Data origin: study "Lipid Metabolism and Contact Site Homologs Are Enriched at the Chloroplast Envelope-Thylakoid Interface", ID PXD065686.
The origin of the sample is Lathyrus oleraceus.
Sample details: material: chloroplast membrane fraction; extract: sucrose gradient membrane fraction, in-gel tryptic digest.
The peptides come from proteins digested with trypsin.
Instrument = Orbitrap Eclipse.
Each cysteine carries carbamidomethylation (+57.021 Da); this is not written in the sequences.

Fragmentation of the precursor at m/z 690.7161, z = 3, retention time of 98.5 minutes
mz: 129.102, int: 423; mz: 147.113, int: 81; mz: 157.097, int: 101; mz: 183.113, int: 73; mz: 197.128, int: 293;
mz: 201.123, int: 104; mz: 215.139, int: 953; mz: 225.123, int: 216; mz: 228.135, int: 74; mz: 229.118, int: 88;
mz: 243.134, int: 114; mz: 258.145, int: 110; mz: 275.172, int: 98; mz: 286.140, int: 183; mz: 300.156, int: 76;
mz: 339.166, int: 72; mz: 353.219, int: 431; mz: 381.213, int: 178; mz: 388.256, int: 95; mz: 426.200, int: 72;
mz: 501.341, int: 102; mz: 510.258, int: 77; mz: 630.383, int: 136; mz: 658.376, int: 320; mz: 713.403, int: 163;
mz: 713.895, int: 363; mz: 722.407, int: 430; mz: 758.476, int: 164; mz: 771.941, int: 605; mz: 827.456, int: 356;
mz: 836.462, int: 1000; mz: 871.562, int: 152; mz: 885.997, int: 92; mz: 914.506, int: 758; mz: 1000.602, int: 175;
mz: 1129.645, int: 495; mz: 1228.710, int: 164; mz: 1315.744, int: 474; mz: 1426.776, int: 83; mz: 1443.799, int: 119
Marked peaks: 129.102 [y1-18], 147.113 [y1], 157.097 [internal-GV], 201.123 [internal-VE-28], 215.139 [a2], 225.123 [b2-18], 228.135 [internal-VQ], 229.118 [internal-VE], 243.134 [b2], 258.145 [y2-17], 275.172 [y2], 286.140 [internal-GVE], 300.156 [b3], 381.213 [b4-18], 388.256 [y3], 501.341 [y4], 510.258 [b5-18], 630.383 [y5], 658.376 [y11^2], 713.403 [y12-18^2], 713.895 [y12-17^2], 722.407 [y12^2], 758.476 [y6], 771.941 [y13^2], 827.456 [y14-18^2], 836.462 [y14^2], 871.562 [y7], 885.997 [y15^2], 914.506 [y16^2], 1000.602 [y8], 1129.645 [y9], 1228.710 [y10], 1315.744 [y11], 1426.776 [y12-17], 1443.799 [y12]
Best match: EIGVEVQSVEELKELLQK
Assignment confidence: very high, 99%
Next best: none found
Precursor mass error: +0.4 ppm
Intensity explained: 91%
Taxon: Pisum sativum